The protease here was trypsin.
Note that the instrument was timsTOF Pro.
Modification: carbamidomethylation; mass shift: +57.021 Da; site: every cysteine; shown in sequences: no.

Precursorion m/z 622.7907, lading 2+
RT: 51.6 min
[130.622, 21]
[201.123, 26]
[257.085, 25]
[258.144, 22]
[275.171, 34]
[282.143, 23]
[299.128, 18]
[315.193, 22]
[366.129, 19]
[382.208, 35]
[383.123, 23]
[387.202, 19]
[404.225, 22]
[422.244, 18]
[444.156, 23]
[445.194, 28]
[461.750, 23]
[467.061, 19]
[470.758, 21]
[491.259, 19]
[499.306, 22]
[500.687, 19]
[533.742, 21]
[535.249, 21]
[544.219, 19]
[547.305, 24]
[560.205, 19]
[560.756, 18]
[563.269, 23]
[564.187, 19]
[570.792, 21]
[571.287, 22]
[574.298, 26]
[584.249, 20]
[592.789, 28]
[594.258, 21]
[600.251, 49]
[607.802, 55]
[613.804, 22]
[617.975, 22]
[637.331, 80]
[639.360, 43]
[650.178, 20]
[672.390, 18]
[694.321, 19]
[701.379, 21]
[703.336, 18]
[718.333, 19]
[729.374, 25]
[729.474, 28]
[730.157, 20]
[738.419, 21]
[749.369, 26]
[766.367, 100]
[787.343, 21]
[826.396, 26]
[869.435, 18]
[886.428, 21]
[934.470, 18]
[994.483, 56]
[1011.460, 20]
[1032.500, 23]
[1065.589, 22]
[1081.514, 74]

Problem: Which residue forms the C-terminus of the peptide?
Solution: K = lysine.

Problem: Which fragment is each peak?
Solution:
275.171	y2
422.244	y3
637.331	y5
766.367	y6
994.483	y8
1081.514	y9
366.129	b3
258.144	y2-17
445.194	internal SDLE

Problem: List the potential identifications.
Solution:
1) YSDLESQFQK	near certain

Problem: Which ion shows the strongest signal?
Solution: The signal at m/z 766.367 is annotated y6: the last 6 residues (ESQFQK), charge 1+.

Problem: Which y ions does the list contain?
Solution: y2, y3, y5, y6, y8 and y9.

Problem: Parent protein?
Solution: Putative nucleosome assembly protein C364.06 (SPCC364.06, O59797), residues 89 to 98.

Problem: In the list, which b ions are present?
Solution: b3.